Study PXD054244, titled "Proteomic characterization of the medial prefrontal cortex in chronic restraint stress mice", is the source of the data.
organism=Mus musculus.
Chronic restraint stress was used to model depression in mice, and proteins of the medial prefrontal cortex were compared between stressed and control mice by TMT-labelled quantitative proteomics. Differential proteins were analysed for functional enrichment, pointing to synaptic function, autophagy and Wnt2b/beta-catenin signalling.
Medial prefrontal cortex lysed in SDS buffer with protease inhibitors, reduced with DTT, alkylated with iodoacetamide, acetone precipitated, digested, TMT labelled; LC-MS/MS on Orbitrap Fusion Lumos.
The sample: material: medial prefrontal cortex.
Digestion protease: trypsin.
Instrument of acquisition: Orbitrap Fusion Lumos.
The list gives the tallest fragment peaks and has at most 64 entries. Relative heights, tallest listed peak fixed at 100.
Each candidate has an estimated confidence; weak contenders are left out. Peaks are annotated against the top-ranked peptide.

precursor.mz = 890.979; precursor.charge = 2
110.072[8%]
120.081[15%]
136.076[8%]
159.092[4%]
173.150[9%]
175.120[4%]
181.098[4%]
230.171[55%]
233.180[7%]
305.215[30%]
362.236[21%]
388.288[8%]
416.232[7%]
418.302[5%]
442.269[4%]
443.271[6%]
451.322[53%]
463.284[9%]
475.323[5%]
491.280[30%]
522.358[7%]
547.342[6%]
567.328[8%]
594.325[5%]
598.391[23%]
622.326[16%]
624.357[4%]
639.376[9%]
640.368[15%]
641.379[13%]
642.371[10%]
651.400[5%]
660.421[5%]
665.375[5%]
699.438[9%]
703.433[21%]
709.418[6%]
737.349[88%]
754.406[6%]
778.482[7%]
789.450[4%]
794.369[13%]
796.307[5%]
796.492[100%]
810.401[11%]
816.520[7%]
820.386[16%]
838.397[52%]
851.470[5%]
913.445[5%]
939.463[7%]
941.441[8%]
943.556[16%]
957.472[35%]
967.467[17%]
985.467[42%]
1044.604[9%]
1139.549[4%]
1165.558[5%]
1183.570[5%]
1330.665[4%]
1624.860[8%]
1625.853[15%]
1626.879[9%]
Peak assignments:
451.32: y1 +K[TMTpro]
598.39: y2 +F
699.44: y3 +T
796.49: y4 +P
943.56: y5 +F
1044.60: y6 +T
362.24: b1 +[TMTpro]-G
491.28: b2 +E
622.33: b3 +M
737.35: b4 +D
838.40: b5 +T
985.47: b6 +F
1183.57: b8 +PT
778.48: y4-H2O
820.39: b5-H2O
1165.56: b8-H2O
463.28: a2
594.33: a3
810.40: a5
957.47: a6
120.08: imm(F)
305.22: tag ion
Best candidate: [TMTpro]-GEMDTFPTFK[TMTpro]
Match confidence: 99%
Modified residues: a TMTpro tag on the N-terminus and a TMTpro tag on K10
Elemental formula: C69[13C]14H127N13[15N]4O23S
Monoisotopic mass: 1779.9363 Da
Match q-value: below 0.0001
Neutral mass: 1779.943 Da